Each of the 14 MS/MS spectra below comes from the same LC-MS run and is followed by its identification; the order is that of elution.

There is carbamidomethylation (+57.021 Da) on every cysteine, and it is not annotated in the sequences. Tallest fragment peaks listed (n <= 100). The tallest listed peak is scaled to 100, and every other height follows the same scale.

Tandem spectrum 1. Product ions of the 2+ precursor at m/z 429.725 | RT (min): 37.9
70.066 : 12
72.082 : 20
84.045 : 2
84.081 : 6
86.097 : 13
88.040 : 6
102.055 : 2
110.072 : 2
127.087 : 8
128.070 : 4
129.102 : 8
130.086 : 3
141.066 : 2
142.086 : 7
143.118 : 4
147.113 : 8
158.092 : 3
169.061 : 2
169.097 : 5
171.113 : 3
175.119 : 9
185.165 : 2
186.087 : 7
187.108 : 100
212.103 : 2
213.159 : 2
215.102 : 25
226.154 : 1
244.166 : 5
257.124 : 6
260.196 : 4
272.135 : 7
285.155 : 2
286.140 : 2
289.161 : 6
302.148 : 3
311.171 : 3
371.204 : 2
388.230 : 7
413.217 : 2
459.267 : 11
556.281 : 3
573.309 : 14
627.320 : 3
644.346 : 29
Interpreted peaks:
72.082,V immonium
88.040,a1
143.118,internal VA-CO
158.092,y1-NH3
171.113,internal VA
175.119,y1
186.087,internal AN
187.108,a2
215.102,b2
257.124,internal ANA
272.135,y2-NH3
285.155,internal VAN
286.140,b3
289.161,y2
371.204,y3-NH3
388.230,y3
459.267,y4
556.281,y5-NH3
573.309,y5
627.320,y6-NH3
644.346,y6
Best candidate: DVANAVNR
Match confidence: almost certain, 99%
PTMs: none
Order not shown by the fragments: D1-V2

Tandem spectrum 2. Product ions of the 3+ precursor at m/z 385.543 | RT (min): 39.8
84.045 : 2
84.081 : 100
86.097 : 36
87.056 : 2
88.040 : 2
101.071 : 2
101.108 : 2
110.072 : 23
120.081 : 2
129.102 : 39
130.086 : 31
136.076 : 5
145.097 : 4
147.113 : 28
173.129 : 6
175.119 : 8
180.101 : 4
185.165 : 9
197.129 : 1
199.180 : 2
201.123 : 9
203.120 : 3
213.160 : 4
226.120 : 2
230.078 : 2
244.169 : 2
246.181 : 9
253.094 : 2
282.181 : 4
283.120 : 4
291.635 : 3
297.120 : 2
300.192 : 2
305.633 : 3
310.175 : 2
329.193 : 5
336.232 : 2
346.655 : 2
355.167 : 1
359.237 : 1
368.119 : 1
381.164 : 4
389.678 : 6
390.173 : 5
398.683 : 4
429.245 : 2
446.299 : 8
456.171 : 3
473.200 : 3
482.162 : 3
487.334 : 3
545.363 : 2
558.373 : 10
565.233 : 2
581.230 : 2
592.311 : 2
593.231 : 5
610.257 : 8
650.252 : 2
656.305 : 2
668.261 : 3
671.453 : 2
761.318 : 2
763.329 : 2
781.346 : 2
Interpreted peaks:
84.081,K-NH3 immonium
86.097,L/I immonium
87.056,N immonium
88.040,D immonium
101.108,a1
110.072,H immonium
129.102,y1-H2O
130.086,y1-NH3
147.113,y1
173.129,internal SL-CO
185.165,internal LV-CO
201.123,internal SL
213.160,internal LV
226.120,b2-NH3
230.078,internal ND
246.181,y2
253.094,internal DH
282.181,internal VSL-H2O
297.120,b5-NH3 2+
300.192,internal VSL
305.633,b5 2+
346.655,b6-NH3 2+
355.167,b6 2+
368.119,internal DDH
389.678,b7-H2O 2+
390.173,b7-NH3 2+
398.683,b7 2+
446.299,y4
456.171,b4-NH3
473.200,b4
482.162,internal NDDH
545.363,y5
593.231,b5-NH3
610.257,b5
Best candidate: KNDDHVSLVK
Match confidence: almost certain, 99%
PTMs: none
Order not shown by the fragments: K1-D4

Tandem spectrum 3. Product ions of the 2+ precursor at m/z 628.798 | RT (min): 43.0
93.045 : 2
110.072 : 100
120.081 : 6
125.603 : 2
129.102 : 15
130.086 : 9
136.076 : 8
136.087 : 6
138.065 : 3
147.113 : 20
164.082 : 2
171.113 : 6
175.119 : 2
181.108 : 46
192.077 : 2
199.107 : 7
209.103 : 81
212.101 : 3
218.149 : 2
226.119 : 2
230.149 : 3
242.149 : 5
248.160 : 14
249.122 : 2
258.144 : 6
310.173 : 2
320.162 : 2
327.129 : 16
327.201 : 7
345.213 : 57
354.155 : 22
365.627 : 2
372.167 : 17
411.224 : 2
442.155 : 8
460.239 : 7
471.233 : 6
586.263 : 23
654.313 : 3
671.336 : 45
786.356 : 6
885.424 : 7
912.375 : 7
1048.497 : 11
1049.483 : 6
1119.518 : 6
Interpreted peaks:
110.072,H immonium
129.102,y1-H2O
130.086,y1-NH3
136.076,Y immonium
147.113,y1
171.113,internal PT-CO
181.108,a2
199.107,internal PT
209.103,b2
212.101,internal PN
230.149,y2-H2O
248.160,y2
327.129,internal DPN
327.201,y3-H2O
345.213,y3
354.155,b3-H2O
372.167,b3
442.155,internal DPND
460.239,y4
471.233,b4
586.263,b5
654.313,y6-NH3
671.336,y6
786.356,y7
885.424,y8
912.375,b8
1048.497,y9
1119.518,y10
Best candidate: HAYVDPNDPTK
Match confidence: almost certain, 99%
PTMs: none
Order not shown by the fragments: P6-N7

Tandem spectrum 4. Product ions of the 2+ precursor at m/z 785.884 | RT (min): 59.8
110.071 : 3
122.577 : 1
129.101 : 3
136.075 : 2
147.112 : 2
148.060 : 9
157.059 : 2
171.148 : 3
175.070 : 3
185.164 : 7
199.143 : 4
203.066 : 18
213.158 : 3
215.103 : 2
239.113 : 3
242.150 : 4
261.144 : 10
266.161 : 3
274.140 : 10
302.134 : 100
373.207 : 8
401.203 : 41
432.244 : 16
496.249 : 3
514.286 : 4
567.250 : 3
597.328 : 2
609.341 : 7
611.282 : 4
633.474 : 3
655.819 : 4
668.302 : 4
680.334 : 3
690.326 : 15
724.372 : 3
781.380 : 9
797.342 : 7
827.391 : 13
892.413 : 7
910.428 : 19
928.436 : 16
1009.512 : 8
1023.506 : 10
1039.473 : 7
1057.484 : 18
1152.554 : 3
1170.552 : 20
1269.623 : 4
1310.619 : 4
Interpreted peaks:
110.071,H immonium
148.060,y1
171.148,internal VV-CO
175.070,a2
185.164,internal VI-CO
199.143,internal VV
203.066,b2
213.158,internal VI
215.103,internal DV
239.113,internal TH
261.144,y2
266.161,internal HK
274.140,a3
302.134,b3
373.207,a4
401.203,b4
496.249,internal ETHK
514.286,b5
655.819,b12 2+
690.326,y6
827.391,y7
910.428,y8-H2O
928.436,y8
1009.512,b9
1039.473,y9-H2O
1057.484,y9
1152.554,y10-H2O
1170.552,y10
1269.623,y11
1310.619,b12
Best candidate: SDVVIETHKDGEIE
Match confidence: almost certain, 99%
PTMs: none
Source protein: Ferredoxin (LOC100305932, C6SX81)
Order not shown by the fragments: S1-D2, D10-E12

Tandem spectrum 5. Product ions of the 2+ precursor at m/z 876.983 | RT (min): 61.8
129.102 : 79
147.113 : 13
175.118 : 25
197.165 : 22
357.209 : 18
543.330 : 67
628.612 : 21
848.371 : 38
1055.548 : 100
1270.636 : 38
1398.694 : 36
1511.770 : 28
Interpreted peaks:
175.118,y1
543.330,y5
1055.548,y10
1270.636,y12
1398.694,y14
1511.770,y15
Best candidate: KIIGATNPAQSEPGTIR
Match confidence: highly likely, 90%
PTMs: none
Order not shown by the fragments: K1-I2, G4-A5, T6-N7, P8-E12, P13-I16

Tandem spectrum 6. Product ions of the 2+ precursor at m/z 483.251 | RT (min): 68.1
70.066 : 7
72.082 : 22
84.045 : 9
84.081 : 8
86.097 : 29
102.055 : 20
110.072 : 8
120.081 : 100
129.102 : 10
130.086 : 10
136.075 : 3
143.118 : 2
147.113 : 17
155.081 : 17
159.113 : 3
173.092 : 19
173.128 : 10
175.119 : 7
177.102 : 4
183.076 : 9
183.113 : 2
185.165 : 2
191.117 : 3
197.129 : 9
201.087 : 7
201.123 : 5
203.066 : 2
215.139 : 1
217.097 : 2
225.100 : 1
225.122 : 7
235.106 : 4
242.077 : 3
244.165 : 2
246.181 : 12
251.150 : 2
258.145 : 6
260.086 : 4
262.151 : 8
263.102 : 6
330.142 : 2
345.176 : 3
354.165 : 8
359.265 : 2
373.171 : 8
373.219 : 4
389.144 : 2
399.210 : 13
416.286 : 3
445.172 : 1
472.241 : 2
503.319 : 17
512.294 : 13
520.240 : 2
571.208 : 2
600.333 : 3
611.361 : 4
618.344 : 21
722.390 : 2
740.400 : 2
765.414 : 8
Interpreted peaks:
72.082,V immonium
84.045,E-H2O immonium
84.081,K-NH3 immonium
86.097,L/I immonium
102.055,a1
120.081,F immonium
129.102,y1-H2O
130.086,y1-NH3
147.113,y1
173.092,a2
183.076,b2-H2O
201.087,b2
203.066,internal DS
235.106,internal FD-CO
242.077,internal DSG-H2O
246.181,y2
258.145,internal SGL
260.086,internal DSG
263.102,internal FD
330.142,b3-H2O
359.265,y3
373.171,internal DSGL
416.286,y4
445.172,b4-H2O
503.319,y5
600.333,y6-H2O
618.344,y6
765.414,y7
Best candidate: EAFDSGLVK
Match confidence: almost certain, 99%
PTMs: none
Source protein: NADP-dependent oxidoreductase domain-containing protein (LOC100806500, C6TKQ3)
Order not shown by the fragments: E1-A2

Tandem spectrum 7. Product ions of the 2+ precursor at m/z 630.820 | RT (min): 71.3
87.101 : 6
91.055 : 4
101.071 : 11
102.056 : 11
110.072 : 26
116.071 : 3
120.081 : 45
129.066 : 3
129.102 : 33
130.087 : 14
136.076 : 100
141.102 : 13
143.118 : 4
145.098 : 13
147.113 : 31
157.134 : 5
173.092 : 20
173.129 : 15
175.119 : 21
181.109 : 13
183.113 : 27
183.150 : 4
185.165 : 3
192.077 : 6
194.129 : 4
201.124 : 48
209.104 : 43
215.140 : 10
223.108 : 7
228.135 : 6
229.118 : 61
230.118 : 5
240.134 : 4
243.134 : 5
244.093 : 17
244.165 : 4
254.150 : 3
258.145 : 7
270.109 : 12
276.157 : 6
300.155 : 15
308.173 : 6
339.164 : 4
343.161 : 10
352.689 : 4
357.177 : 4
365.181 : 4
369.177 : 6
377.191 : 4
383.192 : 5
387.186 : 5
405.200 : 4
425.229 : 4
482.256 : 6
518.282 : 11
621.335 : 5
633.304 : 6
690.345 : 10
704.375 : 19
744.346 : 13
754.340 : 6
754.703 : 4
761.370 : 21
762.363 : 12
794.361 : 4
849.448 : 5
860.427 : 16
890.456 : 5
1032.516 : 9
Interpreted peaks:
101.071,Q immonium
102.056,E immonium
129.102,y1-H2O
130.087,y1-NH3
147.113,y1
201.124,a2
229.118,b2
258.145,y2-H2O
276.157,y2
300.155,b3
343.161,internal VQD
357.177,internal QDL
383.192,b4-H2O
387.186,y3-H2O
405.200,y3
482.256,b5-H2O
518.282,y4
633.304,y5
744.346,y6-NH3
761.370,y6
860.427,y7
1032.516,y9
Best candidate: LDATVQDLEEK
Match confidence: almost certain, 99%
PTMs: none
Order not shown by the fragments: L1-D2

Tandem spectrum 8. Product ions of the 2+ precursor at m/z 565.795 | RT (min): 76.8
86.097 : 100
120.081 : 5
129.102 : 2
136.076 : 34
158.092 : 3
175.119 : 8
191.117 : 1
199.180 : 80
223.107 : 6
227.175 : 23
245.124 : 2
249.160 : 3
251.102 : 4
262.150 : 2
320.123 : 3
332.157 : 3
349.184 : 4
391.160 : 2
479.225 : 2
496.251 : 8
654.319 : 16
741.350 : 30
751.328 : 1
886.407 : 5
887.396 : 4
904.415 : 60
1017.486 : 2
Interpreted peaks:
86.097,L/I immonium
120.081,F immonium
136.076,Y immonium
158.092,y1-NH3
175.119,y1
199.180,a2
223.107,internal YS-CO
227.175,b2
245.124,y2-NH3
251.102,internal YS
262.150,y2
332.157,y3-NH3
349.184,y3
479.225,y4-NH3
496.251,y4
654.319,y6
741.350,y7
886.407,y8-H2O
904.415,y8
Best candidate: LIYSSAFSSR
Match confidence: almost certain, 99%
PTMs: none
Order not shown by the fragments: S5-A6

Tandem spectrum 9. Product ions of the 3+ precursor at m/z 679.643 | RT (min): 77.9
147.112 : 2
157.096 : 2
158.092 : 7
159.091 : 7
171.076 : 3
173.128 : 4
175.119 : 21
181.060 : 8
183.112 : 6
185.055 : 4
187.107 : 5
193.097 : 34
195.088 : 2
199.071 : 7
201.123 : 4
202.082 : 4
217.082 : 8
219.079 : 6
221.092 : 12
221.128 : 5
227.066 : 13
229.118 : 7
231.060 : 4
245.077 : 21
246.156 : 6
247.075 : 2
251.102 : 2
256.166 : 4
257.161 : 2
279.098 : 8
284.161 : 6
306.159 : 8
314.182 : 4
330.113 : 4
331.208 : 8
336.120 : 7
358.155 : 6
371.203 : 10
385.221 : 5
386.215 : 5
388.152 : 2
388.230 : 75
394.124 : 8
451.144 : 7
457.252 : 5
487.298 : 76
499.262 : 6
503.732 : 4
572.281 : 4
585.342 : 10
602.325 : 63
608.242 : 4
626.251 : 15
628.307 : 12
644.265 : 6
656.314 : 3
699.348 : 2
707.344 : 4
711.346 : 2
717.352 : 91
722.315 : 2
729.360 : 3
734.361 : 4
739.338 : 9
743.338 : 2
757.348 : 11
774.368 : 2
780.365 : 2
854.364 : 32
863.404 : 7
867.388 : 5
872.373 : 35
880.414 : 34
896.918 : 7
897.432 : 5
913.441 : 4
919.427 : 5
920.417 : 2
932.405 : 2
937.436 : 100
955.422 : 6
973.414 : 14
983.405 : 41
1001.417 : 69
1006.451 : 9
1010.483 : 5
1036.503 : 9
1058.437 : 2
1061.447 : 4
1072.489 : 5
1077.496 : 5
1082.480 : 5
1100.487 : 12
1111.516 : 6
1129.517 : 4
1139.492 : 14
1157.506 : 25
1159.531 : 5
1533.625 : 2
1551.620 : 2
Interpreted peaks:
157.096,internal VG
158.092,y1-NH3
175.119,y1
193.097,internal GY-CO
201.123,internal LD-CO
217.082,a2
221.092,internal GY
227.066,b2-H2O
229.118,internal LD
231.060,internal DD
245.077,b2
251.102,internal YD-CO
257.161,y2-NH3
279.098,internal YD
314.182,y3-NH3
331.208,y3
336.120,internal GYD
371.203,y4-NH3
385.221,internal RLD
388.230,y4
394.124,internal YDD
451.144,internal GYDD
487.298,y5
499.262,internal NRLD
602.325,y6
626.251,b5-H2O
644.265,b5
699.348,y7-H2O
717.352,y7
739.338,b6-H2O
757.348,b6
854.364,b7-H2O
872.373,b7
880.414,y8
896.918,y16 2+
919.427,y9-H2O
920.417,y9-NH3
937.436,y9
983.405,b8-H2O
1001.417,b8
1036.503,y10
1072.489,a9
1082.480,b9-H2O
1100.487,b9
1129.517,a10
1139.492,b10-H2O
1157.506,b10
Best candidate: EDENRLDEVGYDDVGGVR
Match confidence: almost certain, 99%
PTMs: none
Order not shown by the fragments: E1-D2, E3-R5, G16-V17

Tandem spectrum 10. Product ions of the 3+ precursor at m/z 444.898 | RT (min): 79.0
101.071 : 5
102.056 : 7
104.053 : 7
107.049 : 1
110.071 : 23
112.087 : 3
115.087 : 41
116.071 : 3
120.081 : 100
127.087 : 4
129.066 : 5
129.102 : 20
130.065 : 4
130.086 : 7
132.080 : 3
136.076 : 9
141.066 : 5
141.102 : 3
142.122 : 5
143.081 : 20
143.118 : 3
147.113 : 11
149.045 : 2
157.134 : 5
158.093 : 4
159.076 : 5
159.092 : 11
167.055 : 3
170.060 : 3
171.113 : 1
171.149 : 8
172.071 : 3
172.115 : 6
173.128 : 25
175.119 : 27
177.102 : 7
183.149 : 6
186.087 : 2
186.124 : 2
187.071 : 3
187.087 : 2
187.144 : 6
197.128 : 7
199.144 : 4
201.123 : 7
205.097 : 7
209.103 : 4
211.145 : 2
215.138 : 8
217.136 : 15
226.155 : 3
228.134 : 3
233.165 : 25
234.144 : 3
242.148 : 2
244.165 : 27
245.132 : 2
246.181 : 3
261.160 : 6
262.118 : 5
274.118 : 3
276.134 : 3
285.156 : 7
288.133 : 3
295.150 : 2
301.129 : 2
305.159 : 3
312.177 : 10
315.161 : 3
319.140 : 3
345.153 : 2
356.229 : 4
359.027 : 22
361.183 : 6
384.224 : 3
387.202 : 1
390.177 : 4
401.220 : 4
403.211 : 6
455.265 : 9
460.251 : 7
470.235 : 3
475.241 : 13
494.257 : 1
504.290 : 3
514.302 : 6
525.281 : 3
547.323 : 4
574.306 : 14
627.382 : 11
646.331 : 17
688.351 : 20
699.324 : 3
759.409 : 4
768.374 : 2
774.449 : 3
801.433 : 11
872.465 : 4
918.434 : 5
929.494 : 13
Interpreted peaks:
110.071,H immonium
112.087,R-NH3 immonium
115.087,a2
120.081,F immonium
136.076,Y immonium
143.081,b2
158.093,y1-NH3
175.119,y1
186.087,internal AGG
242.148,internal GAL
262.118,internal GGF
276.134,internal FGA
295.150,y2-NH3
312.177,y2
319.140,internal GGFG
401.220,y6 2+
475.241,y3
574.306,y4
688.351,y5
801.433,y6
872.465,y7
929.494,y8
Best candidate: AAGGFGALNVYHR
Match confidence: almost certain, 99%
PTMs: none
Order not shown by the fragments: G3-F5

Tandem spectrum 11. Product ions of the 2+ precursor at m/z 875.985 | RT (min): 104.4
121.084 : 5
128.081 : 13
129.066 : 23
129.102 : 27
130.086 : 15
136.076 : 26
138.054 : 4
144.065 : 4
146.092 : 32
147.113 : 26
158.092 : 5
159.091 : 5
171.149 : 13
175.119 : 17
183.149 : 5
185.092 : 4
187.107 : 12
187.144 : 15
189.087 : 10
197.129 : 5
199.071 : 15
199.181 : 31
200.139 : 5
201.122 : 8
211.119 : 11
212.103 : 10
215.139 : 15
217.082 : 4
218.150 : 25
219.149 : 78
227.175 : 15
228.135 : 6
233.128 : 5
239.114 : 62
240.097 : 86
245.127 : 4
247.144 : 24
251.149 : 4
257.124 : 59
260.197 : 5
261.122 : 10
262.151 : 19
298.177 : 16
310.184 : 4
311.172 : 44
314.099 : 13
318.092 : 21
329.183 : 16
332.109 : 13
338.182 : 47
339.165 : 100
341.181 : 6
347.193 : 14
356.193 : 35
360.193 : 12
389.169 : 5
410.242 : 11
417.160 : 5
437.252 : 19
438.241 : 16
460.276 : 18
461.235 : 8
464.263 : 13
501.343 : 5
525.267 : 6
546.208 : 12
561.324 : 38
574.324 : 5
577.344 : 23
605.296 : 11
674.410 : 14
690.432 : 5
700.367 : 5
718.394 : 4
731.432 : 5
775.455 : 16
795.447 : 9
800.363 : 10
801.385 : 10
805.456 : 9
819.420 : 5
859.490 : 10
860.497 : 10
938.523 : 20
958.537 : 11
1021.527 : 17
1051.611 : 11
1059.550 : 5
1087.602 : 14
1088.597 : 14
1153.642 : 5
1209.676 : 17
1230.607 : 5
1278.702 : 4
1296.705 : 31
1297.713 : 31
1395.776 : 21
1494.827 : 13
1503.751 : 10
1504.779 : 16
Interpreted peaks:
129.102,y1-H2O
130.086,y1-NH3
136.076,Y immonium
147.113,y1
187.107,internal VS
187.144,internal TL-CO
197.129,internal TL-H2O
200.139,y2-H2O
201.122,y2-NH3
215.139,internal TL
218.150,y2
228.135,internal QV
239.114,b2-H2O
240.097,b2-NH3
257.124,b2
329.183,y3-H2O
338.182,b3-H2O
339.165,b3-NH3
347.193,y3
356.193,b3
437.252,b4-H2O
438.241,b4-NH3
460.276,y4
525.267,b5-NH3
561.324,y5
674.410,y6
700.367,b7
775.455,y7
938.523,y8
1051.611,y9
1059.550,b10-H2O
1209.676,y11
1278.702,y12-H2O
1296.705,y12
1297.713,y12 iso1
1395.776,y13
1494.827,y14
Best candidate: QQVVSGTLYTITLEAK
Match confidence: almost certain, 99%
PTMs: none
Order not shown by the fragments: G6-T7

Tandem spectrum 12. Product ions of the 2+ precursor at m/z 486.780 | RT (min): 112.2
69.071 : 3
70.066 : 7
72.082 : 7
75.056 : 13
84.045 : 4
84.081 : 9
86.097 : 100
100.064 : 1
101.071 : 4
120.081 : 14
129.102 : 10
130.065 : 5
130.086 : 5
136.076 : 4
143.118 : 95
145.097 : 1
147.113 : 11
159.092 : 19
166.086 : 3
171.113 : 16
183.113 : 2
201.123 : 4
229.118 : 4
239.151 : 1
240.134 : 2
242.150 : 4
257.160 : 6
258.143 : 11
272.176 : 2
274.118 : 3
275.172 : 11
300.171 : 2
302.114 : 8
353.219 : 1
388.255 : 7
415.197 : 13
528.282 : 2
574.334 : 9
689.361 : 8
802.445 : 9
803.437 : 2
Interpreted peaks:
84.045,Q-NH3 immonium
84.081,K-NH3 immonium
86.097,L/I immonium
101.071,Q immonium
129.102,y1-H2O
130.086,y1-NH3
143.118,a2
147.113,y1
159.092,W immonium
171.113,b2
201.123,internal LD-CO
229.118,internal LD
242.150,internal LQ
257.160,y2-H2O
258.143,y2-NH3
272.176,internal WL-CO
274.118,internal DW-CO
275.172,y2
300.171,internal WL
302.114,internal DW
388.255,y3
415.197,internal LDW
528.282,internal ILDW
574.334,y4
689.361,y5
802.445,y6
Best candidate: GILDWLQK
Match confidence: almost certain, 99%
PTMs: none
Source protein: Uncharacterized protein (LOC100800755, I1LED1)
Order not shown by the fragments: G1-I2

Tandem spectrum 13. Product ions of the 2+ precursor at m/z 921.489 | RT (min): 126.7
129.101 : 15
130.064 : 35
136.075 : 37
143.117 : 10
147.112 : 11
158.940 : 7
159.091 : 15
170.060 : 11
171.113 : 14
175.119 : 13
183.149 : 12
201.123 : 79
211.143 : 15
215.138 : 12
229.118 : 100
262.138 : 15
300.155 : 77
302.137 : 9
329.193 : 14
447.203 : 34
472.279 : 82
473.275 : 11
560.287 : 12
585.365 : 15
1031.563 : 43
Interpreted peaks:
129.101,y1-H2O
136.075,Y immonium
143.117,internal AV-CO
147.112,y1
159.091,W immonium
171.113,internal AV
183.149,internal PL-CO
201.123,a2
211.143,internal PL
229.118,b2
262.138,y2
300.155,b3
447.203,internal PWY
472.279,y4
560.287,internal LPWY
585.365,y5
1031.563,y8
Best candidate: DLAVDSPLPWYLPLDK
Match confidence: highly likely, 90%
PTMs: none
Order not shown by the fragments: D1-L2, V4-L8, P9-Y11, P13-L14

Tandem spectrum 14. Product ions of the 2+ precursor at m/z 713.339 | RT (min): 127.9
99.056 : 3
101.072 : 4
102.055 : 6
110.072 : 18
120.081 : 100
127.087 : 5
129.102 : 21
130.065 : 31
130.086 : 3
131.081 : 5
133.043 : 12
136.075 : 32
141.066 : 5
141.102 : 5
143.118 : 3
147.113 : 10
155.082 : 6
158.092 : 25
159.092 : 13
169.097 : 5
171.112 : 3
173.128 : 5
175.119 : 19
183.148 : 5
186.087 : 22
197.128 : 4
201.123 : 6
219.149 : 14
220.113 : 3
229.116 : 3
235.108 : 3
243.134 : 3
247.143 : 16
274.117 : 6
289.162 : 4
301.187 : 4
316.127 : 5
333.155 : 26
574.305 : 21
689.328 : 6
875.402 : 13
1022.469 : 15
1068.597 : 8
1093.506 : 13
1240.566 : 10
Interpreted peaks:
120.081,F immonium
158.092,a2
159.092,W immonium
175.119,y1
186.087,b2
289.162,y3
316.127,b3-NH3
333.155,b3
574.305,y5
689.328,y6
875.402,y7
1022.469,y8
1093.506,y9
1240.566,y10
Best candidate: NAFAFWDWVGGR
Match confidence: almost certain, 99%
PTMs: none
Order not shown by the fragments: N1-A2, W8-V9

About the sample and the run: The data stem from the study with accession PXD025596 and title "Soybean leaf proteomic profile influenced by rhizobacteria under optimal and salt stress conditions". The sample material stems from Glycine max. Sample conditions: material: leaf; setting: growth chamber, vermiculite; time: 28 days after planting. The proteins had been digested by trypsin. Instrument of acquisition: Q Exactive HF.